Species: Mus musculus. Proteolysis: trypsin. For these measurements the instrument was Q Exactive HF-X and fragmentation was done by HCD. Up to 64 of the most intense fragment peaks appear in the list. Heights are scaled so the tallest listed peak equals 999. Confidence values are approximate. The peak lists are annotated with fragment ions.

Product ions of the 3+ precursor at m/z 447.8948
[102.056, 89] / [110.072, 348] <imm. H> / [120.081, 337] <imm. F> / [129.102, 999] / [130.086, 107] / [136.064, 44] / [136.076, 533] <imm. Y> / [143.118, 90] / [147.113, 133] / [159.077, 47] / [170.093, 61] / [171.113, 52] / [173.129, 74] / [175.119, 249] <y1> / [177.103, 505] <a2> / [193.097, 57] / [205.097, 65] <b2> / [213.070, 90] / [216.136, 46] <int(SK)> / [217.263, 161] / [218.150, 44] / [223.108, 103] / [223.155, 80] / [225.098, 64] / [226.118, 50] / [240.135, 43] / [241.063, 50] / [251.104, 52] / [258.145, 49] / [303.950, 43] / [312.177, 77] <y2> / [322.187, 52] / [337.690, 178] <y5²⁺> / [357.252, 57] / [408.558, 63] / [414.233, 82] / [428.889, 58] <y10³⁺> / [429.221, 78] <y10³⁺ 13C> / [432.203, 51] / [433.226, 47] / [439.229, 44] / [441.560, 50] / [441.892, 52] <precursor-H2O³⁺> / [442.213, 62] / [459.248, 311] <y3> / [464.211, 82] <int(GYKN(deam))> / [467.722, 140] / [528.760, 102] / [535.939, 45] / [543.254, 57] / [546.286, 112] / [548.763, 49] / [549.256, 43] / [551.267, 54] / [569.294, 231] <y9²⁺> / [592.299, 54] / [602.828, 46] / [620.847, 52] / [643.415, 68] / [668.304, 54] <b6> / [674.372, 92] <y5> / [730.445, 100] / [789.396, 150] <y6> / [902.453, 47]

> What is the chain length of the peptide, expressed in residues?
Residue count: 11.

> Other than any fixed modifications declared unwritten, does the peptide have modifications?
Yes, it bears deamidation on N6.

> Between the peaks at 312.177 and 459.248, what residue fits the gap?
The step is 147.071; phenylalanine (F) has residue mass 147.068 and matches it.

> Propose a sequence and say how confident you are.
GFGYKN(deam)SKFHR (0.99)